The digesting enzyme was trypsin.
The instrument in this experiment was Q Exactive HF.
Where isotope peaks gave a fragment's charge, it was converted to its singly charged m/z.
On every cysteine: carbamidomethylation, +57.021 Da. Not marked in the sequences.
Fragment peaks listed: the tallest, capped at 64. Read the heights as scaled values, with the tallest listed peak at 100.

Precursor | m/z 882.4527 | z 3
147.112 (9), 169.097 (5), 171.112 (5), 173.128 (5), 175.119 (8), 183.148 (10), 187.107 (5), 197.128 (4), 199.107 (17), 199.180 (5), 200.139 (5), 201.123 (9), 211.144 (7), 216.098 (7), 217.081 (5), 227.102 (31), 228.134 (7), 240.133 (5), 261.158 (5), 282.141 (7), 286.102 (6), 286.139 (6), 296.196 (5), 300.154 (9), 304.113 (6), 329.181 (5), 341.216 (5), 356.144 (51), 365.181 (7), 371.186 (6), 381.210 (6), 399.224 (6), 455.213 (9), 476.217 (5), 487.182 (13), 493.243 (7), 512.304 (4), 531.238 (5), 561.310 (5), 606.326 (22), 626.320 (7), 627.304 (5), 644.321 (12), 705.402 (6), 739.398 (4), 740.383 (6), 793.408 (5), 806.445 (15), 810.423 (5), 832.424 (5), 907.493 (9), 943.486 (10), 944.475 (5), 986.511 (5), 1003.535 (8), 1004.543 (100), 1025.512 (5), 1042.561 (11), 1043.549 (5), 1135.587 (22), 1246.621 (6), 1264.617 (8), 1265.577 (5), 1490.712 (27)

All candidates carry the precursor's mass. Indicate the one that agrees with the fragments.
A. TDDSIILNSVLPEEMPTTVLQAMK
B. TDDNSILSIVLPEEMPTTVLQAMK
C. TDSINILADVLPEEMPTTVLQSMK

TDSINILADVLPEEMPTTVLQSMK, listed as C.

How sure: 99%
Fragment matches: y1 +K (147.112), y3 +SM (365.181), y4 +Q (493.243), y5 +L (606.326), y6 +V (705.402), y7 +T (806.445), y8 +T (907.493), y9 +P (1004.543), y10 +M (1135.587), y11 +E (1264.617), y13 +PE (1490.712), b2 +TD (217.081), b3 +S (304.113), b5 +IN (531.238), b6 +I (644.321), b9 +LAD (943.486), b10 +V (1042.561), y4-NH3 (476.217), y11-H2O (1246.621), y14-H2O(2+) (793.408), b3-H2O (286.102), b6-H2O (626.320), b6-NH3 (627.304), b7-H2O (739.398), b7-NH3 (740.383), b8-H2O (810.423), b10-NH3 (1025.512), internal-PT-CO (171.112), internal-SI-CO (173.128), internal-LP-CO (183.148), internal-PT (199.107), internal-IN-CO (200.139), internal-SI (201.123), internal-LP (211.144), internal-QS (216.098), internal-PE (227.102), internal-IN (228.134), internal-ADV (286.139), internal-LAD (300.154), internal-LQS (329.181), internal-INI (341.216), internal-PEE (356.144), internal-LADV (399.224), internal-PEEM (487.182), internal-PTTVL (512.304)